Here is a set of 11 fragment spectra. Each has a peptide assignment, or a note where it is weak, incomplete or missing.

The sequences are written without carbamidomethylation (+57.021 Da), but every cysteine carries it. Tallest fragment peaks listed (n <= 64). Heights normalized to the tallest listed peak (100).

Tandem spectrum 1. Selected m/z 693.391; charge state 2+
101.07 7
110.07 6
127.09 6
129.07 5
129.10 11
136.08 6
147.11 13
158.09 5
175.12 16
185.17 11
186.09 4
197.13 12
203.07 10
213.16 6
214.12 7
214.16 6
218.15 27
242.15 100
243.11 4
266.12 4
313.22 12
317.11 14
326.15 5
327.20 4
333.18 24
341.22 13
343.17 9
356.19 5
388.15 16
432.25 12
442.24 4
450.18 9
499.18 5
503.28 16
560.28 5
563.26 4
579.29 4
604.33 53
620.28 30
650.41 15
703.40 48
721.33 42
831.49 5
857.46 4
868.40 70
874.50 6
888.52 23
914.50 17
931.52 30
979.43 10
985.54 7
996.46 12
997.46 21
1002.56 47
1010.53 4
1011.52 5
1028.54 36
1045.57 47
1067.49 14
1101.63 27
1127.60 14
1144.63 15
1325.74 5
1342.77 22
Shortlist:
1. GAIVNGK[+43.0058]VTAVDAK - 90%
Modified residues: carbamylation on K7
Matched intensity: 52%
Organism: Enterobacter cloacae
Order not shown by the fragments: G1-A2
Fragment assignments:
101.07 a2
129.07 b2
129.10 y1-H2O
147.11 y1
185.17 int. IV-CO
213.16 int. IV
214.12 int. VN
214.16 a3
218.15 y2
242.15 b3
313.22 a4
327.20 int. IVN
333.18 y3
341.22 b4
343.17 int. NGK[+43.0058]
432.25 y4
442.24 int. VNGK[+43.0058]
503.28 y5
604.33 y6
703.40 y7
874.50 y8
914.50 y9-NH3
931.52 y9
1028.54 y10-NH3
1045.57 y10
1127.60 y11-NH3
1144.63 y11

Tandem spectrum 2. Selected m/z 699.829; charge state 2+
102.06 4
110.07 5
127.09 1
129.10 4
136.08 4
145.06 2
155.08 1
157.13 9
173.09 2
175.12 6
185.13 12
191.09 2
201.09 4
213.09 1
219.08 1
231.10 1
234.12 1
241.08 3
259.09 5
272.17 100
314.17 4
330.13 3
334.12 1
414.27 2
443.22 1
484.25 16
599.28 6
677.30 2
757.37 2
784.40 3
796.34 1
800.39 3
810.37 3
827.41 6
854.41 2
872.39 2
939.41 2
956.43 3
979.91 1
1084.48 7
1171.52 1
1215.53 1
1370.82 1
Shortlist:
1. LAEEEGK[+43.0058]DPDPR - 90%
Modified residues: carbamylation on K7
Matched intensity: 77%
Order not shown by the fragments: L1-A2, G6-K7, P9-D10
Fragment assignments:
102.06 imm. E
157.13 a2
173.09 int. AE-CO
175.12 y1
185.13 b2
201.09 int. AE
213.09 int. DP
231.10 int. EE-CO
241.08 int. EE-H2O
259.09 int. EE
272.17 y2
314.17 b3
330.13 int. AEE
443.22 b4
484.25 y4
599.28 y5
810.37 y7-NH3
827.41 y7
939.41 y8-NH3

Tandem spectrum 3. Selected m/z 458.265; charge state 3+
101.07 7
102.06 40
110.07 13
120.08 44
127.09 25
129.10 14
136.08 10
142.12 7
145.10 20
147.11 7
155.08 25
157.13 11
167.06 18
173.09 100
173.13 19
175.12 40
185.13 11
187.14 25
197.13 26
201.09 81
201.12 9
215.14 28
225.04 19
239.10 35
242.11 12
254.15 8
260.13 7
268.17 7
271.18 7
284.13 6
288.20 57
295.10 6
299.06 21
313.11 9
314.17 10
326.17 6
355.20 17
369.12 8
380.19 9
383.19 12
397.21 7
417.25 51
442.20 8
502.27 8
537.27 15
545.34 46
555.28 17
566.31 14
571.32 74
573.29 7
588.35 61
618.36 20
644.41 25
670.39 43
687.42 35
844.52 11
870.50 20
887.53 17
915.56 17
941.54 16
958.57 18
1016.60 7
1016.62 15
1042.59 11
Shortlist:
1. AEITASLVK[+43.0058]ELR - 90%
Modified residues: carbamylation on K9
Matched intensity: 60%
Organism: Enterobacter cloacae
Order not shown by the fragments: A1-E2
Fragment assignments:
102.06 imm. E
173.09 a2
173.13 int. SL-CO
175.12 y1
187.14 int. IT-CO
197.13 int. IT-H2O
201.09 b2
201.12 int. SL
215.14 int. IT
242.11 int. TAS-H2O
260.13 int. TAS
271.18 y2-NH3
288.20 y2
314.17 b3
397.21 b4-H2O
417.25 y3
555.28 b6-H2O
571.32 y4-NH3
573.29 b6
588.35 y4
670.39 y5-NH3
687.42 y5
870.50 y7-NH3
887.53 y7
941.54 y8-NH3
958.57 y8
1042.59 y9-NH3

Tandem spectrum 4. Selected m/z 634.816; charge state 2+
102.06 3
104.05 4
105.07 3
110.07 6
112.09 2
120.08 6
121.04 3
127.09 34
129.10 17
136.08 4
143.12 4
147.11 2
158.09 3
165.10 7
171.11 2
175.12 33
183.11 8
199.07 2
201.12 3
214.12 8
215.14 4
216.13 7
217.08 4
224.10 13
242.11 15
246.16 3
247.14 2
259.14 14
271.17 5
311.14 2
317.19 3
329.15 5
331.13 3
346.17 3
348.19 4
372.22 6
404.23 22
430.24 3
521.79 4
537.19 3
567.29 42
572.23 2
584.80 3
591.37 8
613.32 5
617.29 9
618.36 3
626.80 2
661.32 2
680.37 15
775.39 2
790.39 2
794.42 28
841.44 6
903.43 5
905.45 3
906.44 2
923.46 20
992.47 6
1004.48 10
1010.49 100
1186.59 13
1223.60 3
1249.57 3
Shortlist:
1. SK[+43.0058]SENLYSAAR - 90%
Modified residues: carbamylation on K2
Matched intensity: 59%
Organism: Enterobacter cloacae
Order not shown by the fragments: S1-K2
Fragment assignments:
102.06 imm. E
112.09 imm. R-NH3
136.08 imm. Y
158.09 y1-NH3
175.12 y1
199.07 int. SE-H2O
217.08 int. SE
242.11 b2-NH3
246.16 y2
259.14 b2
317.19 y3
329.15 b3-NH3
331.13 int. SEN
346.17 b3
404.23 y4
567.29 y5
680.37 y6
794.42 y7
905.45 y8-H2O
906.44 y8-NH3
923.46 y8
992.47 y9-H2O
1010.49 y9

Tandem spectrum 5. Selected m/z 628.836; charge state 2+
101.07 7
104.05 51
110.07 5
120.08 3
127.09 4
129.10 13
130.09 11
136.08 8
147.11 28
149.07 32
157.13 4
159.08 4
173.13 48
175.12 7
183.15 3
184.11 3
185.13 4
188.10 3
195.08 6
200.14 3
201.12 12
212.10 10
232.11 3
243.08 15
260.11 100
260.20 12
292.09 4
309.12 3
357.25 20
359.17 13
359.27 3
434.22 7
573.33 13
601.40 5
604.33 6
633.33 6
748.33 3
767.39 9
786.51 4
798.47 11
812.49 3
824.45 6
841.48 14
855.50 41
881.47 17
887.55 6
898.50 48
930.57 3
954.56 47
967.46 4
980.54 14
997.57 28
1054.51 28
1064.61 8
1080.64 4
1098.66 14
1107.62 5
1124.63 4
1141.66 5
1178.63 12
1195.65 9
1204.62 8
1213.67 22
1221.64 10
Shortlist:
1. MQVGPK[+43.0058]SEPIK - 90%
Modified residues: carbamylation on K6
Matched intensity: 48%
Order not shown by the fragments: M1-Q2, P5-K6, S7-E8
Fragment assignments:
101.07 imm. Q
104.05 imm. M
129.10 y1-H2O
130.09 y1-NH3
147.11 y1
232.11 a2
243.08 b2-NH3
260.11 b2
260.20 y2
357.25 y3
359.17 b3
573.33 y5
824.45 y7-NH3
841.48 y7
881.47 y8-NH3
898.50 y8
980.54 y9-NH3
997.57 y9
1107.62 y10-H2O

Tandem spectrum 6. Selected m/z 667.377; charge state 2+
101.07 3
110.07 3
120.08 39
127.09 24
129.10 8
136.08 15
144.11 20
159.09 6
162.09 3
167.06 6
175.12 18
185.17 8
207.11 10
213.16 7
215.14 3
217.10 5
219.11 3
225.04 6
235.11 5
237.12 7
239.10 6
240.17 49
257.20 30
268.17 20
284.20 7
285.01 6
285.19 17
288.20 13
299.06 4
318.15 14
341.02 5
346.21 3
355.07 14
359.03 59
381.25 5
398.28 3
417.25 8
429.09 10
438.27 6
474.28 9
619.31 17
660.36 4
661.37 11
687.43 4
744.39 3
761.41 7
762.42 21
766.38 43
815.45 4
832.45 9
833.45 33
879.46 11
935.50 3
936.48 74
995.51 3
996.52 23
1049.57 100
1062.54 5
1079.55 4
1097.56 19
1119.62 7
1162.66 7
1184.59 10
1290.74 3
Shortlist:
1. K[+43.0058]ILGLFSDELR - 85%
Modified residues: carbamylation on K1
Matched intensity: 50%
Organism: Enterobacter cloacae
Order not shown by the fragments: S7-D8
Fragment assignments:
120.08 imm. F
144.11 a1
175.12 y1
207.11 int. FS-CO
217.10 int. FS-H2O
235.11 int. FS
257.20 a2
268.17 b2-NH3
284.20 int. ILG
285.19 b2
288.20 y2
381.25 b3-NH3
398.28 b3
417.25 y3
438.27 b4-NH3
619.31 y5
766.38 y6
879.46 y7
936.48 y8
1049.57 y9
1162.66 y10

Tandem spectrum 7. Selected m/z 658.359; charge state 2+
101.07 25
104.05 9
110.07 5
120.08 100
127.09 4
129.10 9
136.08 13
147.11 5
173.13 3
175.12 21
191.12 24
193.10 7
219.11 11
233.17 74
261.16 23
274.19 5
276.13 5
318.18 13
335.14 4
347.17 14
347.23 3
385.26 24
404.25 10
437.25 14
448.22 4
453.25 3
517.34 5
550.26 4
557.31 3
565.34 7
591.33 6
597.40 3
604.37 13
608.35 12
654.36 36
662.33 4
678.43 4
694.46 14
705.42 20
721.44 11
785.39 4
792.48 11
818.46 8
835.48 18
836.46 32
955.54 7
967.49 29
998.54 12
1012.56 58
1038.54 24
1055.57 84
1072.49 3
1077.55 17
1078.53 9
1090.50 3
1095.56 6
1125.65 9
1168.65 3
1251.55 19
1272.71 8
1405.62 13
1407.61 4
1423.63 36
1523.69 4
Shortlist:
1. FLGYNLK[+43.0058]YVR - 90%
Modified residues: carbamylation on K7
Matched intensity: 45%
Organism: Enterobacter cloacae
Order not shown by the fragments: none
Fragment assignments:
120.08 imm. F
136.08 imm. Y
175.12 y1
233.17 a2
261.16 b2
274.19 y2
318.18 b3
335.14 int. GYN
437.25 y3
448.22 int. LGYN
591.33 y4-NH3
608.35 y4
721.44 y5
818.46 y6-NH3
835.48 y6
998.54 y7
1038.54 y8-NH3
1055.57 y8
1168.65 y9

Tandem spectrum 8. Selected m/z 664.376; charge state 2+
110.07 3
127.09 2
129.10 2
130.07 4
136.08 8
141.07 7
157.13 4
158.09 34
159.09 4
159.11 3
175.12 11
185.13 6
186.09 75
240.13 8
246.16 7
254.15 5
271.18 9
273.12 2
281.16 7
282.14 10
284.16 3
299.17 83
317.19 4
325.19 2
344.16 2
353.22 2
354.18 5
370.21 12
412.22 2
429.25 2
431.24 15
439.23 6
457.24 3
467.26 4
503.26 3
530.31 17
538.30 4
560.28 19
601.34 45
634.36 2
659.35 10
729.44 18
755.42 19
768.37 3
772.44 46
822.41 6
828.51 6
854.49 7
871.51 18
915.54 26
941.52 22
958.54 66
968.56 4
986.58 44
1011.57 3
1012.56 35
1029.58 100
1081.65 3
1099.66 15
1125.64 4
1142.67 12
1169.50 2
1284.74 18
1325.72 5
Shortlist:
1. NAIASVK[+43.0058]AVNAAR - 90%
Modified residues: carbamylation on K7
Matched intensity: 73%
Order not shown by the fragments: N1-A2
Fragment assignments:
157.13 int. AI-CO
158.09 a2
175.12 y1
185.13 int. AI
186.09 b2
246.16 y2
271.18 a3
281.16 b3-H2O
282.14 b3-NH3
299.17 b3
317.19 y3
370.21 b4
429.25 a5
431.24 y4
439.23 b5-H2O
457.24 b5
530.31 y5
538.30 b6-H2O
601.34 y6
755.42 y7-NH3
772.44 y7
854.49 y8-NH3
871.51 y8
941.52 y9-NH3
958.54 y9
1011.57 b10
1012.56 y10-NH3
1029.58 y10
1125.64 y11-NH3
1142.67 y11

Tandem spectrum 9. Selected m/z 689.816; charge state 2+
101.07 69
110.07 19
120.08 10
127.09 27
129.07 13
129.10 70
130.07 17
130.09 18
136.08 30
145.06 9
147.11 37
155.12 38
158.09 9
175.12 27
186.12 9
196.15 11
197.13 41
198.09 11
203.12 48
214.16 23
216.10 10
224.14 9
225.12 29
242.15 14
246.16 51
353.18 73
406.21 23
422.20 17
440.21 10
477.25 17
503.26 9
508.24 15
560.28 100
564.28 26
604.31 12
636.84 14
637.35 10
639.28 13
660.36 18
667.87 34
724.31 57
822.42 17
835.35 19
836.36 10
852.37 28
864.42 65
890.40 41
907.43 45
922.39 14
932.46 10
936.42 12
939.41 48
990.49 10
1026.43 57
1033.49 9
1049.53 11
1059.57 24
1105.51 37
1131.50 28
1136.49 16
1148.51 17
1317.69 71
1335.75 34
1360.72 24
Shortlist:
1. VMDSNDLEK[+43.0058]ER - 40%
Fragment assignments:
158.09 y1-NH3
175.12 y1
203.12 a2
508.24 y8-H2O++
604.31 y4
1033.49 y8
1131.50 y9-NH3
1148.51 y9

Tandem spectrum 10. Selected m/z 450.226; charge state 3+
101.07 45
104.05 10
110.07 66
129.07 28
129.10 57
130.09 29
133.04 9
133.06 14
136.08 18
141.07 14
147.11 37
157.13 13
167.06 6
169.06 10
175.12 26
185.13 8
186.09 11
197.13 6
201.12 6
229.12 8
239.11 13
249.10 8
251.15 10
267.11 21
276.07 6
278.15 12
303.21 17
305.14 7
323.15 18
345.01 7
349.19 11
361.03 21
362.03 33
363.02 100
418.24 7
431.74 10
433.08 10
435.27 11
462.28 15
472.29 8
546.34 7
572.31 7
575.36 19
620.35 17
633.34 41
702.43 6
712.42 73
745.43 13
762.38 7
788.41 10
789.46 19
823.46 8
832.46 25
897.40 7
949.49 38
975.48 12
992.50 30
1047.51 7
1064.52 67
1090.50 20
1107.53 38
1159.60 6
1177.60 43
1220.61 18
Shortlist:
1. GALDCSGVK[+43.0058]DRK - 70%
Fragment assignments:
101.07 a2
129.07 b2
129.10 y1-H2O
130.09 y1-NH3
133.04 imm. C(cam)
147.11 y1
303.21 y2
418.24 y3
572.31 y4-NH3
745.43 y6
832.46 y7
975.48 y8-NH3
992.50 y8
1090.50 y9-NH3
1107.53 y9
1220.61 y10

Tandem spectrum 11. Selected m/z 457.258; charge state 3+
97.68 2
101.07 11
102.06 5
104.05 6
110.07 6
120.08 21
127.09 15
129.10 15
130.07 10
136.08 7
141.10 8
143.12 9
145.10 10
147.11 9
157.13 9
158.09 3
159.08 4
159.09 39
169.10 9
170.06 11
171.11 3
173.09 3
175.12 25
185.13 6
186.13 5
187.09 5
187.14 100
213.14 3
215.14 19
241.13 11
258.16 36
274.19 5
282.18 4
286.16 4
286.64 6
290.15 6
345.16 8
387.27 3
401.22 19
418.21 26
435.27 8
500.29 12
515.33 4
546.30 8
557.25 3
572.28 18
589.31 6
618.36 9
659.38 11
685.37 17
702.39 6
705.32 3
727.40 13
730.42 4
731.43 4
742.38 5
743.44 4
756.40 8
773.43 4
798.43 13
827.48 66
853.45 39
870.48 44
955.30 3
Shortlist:
1. TLWVPALK[+43.0058]QDR - 90%
Modified residues: carbamylation on K8
Matched intensity: 59%
Organism: Enterobacter cloacae
Order not shown by the fragments: T1-L2
Fragment assignments:
101.07 imm. Q
141.10 int. PA-CO
157.13 int. AL-CO
158.09 y1-NH3
159.09 imm. W
169.10 int. PA
175.12 y1
185.13 int. AL
187.14 a2
215.14 b2
258.16 int. WV-CO
282.18 int. PAL
286.16 int. WV
286.64 y4-NH3++
290.15 y2
401.22 b3
418.21 y3
500.29 b4
572.28 y4-NH3
589.31 y4
685.37 y5-NH3
702.39 y5
756.40 y6-NH3
773.43 y6
853.45 y7-NH3
870.48 y7

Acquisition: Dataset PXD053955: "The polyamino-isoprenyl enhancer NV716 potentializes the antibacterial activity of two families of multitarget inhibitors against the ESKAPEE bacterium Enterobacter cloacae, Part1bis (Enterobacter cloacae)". Sample origin: Enterobacter cloacae. The proteins had been digested by trypsin. Acquired on Q Exactive Plus. The peak lists were processed by MaxQuant, which moves fragments of known charge to their 1+ m/z.